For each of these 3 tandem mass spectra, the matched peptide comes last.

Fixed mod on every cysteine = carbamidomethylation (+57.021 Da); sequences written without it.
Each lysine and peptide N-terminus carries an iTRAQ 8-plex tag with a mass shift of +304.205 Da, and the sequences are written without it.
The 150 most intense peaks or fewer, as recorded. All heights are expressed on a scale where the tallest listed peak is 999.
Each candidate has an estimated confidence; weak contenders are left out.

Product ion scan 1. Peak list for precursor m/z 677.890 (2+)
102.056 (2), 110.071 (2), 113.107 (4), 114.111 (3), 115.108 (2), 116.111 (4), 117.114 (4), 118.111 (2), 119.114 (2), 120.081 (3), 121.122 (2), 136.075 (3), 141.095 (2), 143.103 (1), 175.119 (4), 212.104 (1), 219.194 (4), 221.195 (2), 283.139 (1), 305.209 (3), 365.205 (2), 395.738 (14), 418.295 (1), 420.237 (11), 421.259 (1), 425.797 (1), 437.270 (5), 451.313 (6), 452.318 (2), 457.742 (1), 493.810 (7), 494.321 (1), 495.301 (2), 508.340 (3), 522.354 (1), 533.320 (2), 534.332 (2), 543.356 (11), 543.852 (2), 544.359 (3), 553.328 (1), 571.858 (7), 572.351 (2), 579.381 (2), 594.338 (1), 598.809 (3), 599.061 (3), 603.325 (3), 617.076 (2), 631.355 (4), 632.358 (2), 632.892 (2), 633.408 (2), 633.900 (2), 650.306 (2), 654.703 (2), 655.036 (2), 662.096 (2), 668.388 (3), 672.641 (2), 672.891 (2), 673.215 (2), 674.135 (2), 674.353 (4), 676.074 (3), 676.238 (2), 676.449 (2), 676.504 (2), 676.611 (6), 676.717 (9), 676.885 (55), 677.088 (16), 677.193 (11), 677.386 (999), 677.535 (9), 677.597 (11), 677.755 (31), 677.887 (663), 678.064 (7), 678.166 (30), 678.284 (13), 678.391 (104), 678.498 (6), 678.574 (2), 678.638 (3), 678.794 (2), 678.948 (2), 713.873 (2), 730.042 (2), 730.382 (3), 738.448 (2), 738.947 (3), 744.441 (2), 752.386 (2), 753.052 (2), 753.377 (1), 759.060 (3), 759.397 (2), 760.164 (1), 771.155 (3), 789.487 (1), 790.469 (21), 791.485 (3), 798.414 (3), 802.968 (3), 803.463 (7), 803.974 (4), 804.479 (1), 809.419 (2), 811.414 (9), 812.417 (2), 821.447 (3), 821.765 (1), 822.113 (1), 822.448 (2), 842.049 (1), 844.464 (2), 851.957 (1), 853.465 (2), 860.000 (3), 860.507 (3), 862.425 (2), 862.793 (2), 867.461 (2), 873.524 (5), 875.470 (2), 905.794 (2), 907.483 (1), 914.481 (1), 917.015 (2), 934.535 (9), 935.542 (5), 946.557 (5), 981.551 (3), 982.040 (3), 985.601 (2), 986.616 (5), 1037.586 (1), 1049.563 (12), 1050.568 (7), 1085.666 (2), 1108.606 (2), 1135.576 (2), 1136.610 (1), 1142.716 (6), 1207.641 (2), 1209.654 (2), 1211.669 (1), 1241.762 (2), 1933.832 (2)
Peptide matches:
- DLYDLIAAR selected as M+1 (99%)
Calculated monoisotopic mass: 1352.7607 Da; Bond coverage: 6 of 8; Protein: ubiquitinyl hydrolase 1 (PHATRDRAFT_21982, B7G568); Protein positions: 346-354; Species: Phaeodactylum tricornutum; Precursor neutral mass: 1353.765 Da (M+1 peak)
What each peak is:
113.107  reporter
114.111  reporter
115.108  reporter
116.111  reporter
117.114  reporter
118.111  reporter
119.114  reporter
121.122  reporter
136.075  Imm-Y
175.119  y1
305.209  intact tag
420.237  b1
533.320  b2
543.356  y5
544.359  y5 isotope
668.388  precursor-H2O^2+
677.386  precursor^2+
811.414  b4
812.417  b4 isotope
821.447  y7
822.448  y7 isotope
934.535  y8
935.542  y8 isotope
1037.586  b6
1108.606  b7

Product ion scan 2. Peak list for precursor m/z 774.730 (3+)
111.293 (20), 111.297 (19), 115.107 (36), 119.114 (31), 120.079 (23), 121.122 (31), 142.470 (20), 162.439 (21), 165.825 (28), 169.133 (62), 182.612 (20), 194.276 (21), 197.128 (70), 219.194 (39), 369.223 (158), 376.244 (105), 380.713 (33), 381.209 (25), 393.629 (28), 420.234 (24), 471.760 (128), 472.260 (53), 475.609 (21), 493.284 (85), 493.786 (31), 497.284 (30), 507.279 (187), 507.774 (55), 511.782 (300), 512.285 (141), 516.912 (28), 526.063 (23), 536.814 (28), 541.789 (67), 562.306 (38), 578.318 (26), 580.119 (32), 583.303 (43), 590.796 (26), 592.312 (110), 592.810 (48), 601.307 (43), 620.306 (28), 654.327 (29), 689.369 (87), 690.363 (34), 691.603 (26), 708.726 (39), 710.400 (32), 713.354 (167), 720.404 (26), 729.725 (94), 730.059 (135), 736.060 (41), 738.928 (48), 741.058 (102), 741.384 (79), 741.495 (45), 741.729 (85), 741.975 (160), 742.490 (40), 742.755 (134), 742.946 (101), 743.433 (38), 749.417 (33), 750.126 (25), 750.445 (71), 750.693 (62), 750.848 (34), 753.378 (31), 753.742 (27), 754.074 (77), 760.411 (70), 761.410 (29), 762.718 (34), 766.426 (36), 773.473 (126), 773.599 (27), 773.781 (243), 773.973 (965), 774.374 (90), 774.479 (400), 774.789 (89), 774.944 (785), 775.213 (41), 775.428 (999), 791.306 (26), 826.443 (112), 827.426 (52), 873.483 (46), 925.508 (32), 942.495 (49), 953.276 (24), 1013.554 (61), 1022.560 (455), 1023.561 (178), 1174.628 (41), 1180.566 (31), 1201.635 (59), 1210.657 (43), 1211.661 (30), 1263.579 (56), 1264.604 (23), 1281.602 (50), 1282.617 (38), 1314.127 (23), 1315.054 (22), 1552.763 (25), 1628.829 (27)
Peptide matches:
- APSEALS(ph)ASTPVLSEQPPR selected as M+1 (99%)
Calculated monoisotopic mass: 2320.1619 Da; Bond coverage: 10 of 18; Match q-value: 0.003; Protein: Uncharacterized protein (PTTT1_LOCUS5298, A0A8J9S093); Protein positions: 10-28; Species: Phaeodactylum tricornutum; Precursor neutral mass: 2321.168 Da (M+1 peak)
What each peak is:
115.107  reporter
119.114  reporter
121.122  reporter
369.223  y3
376.244  b1
497.284  y4
511.782  y9^2+
512.285  y9^2+ isotope
562.306  y10^2+
689.369  b4
713.354  y6
741.729  precursor-H3PO4^3+
760.411  b5
761.410  b5 isotope
826.443  y7
925.508  y8
1013.554  b8-H3PO4
1022.560  y9
1023.561  y9 isotope
1201.635  b10-H3PO4
1281.602  b10-H2O

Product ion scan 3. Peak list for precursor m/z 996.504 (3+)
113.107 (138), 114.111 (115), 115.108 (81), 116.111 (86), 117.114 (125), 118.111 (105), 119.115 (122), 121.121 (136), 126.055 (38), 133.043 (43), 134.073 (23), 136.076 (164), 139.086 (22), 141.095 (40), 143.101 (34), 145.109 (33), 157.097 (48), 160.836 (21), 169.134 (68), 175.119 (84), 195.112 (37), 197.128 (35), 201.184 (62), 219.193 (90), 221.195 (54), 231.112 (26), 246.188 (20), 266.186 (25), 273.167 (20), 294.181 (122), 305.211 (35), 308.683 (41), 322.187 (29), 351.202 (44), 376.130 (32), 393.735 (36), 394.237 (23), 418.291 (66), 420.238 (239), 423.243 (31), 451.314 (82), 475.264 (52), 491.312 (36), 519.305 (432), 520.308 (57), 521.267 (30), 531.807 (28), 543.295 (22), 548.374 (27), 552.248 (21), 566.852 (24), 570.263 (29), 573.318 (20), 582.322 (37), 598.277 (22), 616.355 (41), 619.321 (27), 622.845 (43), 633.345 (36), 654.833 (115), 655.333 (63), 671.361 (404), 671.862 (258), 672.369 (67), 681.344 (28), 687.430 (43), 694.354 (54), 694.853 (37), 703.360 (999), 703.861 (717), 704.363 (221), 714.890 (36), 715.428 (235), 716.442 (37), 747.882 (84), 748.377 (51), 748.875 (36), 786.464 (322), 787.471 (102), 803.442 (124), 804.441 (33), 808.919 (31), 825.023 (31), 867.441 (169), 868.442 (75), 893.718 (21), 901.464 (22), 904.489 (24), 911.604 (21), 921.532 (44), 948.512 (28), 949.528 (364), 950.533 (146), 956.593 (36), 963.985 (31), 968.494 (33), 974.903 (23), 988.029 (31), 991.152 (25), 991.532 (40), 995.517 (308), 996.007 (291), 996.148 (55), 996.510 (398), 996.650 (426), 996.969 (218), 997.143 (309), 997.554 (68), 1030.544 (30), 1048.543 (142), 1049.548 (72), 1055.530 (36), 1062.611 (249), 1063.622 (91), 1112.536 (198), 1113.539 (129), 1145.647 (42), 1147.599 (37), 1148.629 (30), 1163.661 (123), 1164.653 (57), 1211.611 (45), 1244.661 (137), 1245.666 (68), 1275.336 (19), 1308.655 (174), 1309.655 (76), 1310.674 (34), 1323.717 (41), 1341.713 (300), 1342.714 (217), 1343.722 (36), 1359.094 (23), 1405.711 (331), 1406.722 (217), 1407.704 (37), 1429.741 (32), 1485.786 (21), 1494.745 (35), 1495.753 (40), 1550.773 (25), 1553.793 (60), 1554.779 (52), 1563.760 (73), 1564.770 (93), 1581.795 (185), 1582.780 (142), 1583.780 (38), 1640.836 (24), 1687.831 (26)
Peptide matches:
- DVPVAYLTCNGSPPVGSTPSLM(ox)TFR selected as M+1 (98%)
Calculated monoisotopic mass: 2985.4883 Da; Bond coverage: 20 of 24; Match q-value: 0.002; Protein: oligopeptidase A (PTTT1_LOCUS2344, A0A8J9RZ95); Protein positions: 475-499; Species: Phaeodactylum tricornutum; Precursor neutral mass: 2986.490 Da (M+1 peak)
What each peak is:
113.107  reporter
114.111  reporter
115.108  reporter
116.111  reporter
117.114  reporter
118.111  reporter
119.115  reporter
121.121  reporter
133.043  Imm-C(cam)
136.076  Imm-Y
157.097  VG internal
169.134  VP-CO internal
175.119  y1
195.112  PP internal
197.128  VP internal
294.181  PPV internal
305.211  intact tag
322.187  y2
351.202  PPVG internal
376.130  TCN internal
420.238  b1
423.243  y3
491.312  a2
519.305  b2
520.308  b2 isotope
552.248  y4-H2O
570.263  y4
616.355  b3
654.833  y12^2+
655.333  y12^2+ isotope
671.361  y13-CH4SO^2+
671.862  y13-CH4SO^2+ isotope
672.369  y13-CH4SO^2+ 2nd isotope
687.430  a4
694.354  y13-H2O^2+
694.853  y13-H2O^2+ isotope
703.360  y13^2+
703.861  y13^2+ isotope
704.363  y13^2+ 2nd isotope
715.428  b4
786.464  b5
787.471  b5 isotope
803.442  y7-CH4SO
804.441  y7-CH4SO isotope
867.441  y7
868.442  y7 isotope
904.489  y8-CH4SO
921.532  a6
949.528  b6
950.533  b6 isotope
968.494  y8
1048.543  y10-CH4SO
1049.548  y10-CH4SO isotope
1055.530  y9
1062.611  b7
1063.622  b7 isotope
1112.536  y10
1113.539  y10 isotope
1145.647  b8-H2O
1163.661  b8
1211.611  y11
1244.661  y12-CH4SO
1245.666  y12-CH4SO isotope
1308.655  y12
1309.655  y12 isotope
1341.713  y13-CH4SO
1342.714  y13-CH4SO isotope
1343.722  y13-CH4SO 2nd isotope
1405.711  y13
1406.722  y13 isotope
1494.745  b11
1495.753  b11 isotope
1553.793  a12
1563.760  b12-H2O
1564.770  b12-NH3
1581.795  b12

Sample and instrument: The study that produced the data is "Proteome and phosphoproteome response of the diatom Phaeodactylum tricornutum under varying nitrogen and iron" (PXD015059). The origin of the sample is Phaeodactylum tricornutum. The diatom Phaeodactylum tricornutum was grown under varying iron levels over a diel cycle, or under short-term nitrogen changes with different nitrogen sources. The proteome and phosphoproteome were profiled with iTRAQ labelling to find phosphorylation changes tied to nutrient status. Trypsin digestion, iTRAQ 8-plex labelling, fractionation, IMAC phosphopeptide enrichment for phospho runs, LC-MS/MS on LTQ Orbitrap Velos or Velos Pro. Proteolysis: trypsin. Instrument used: LTQ Orbitrap Velos.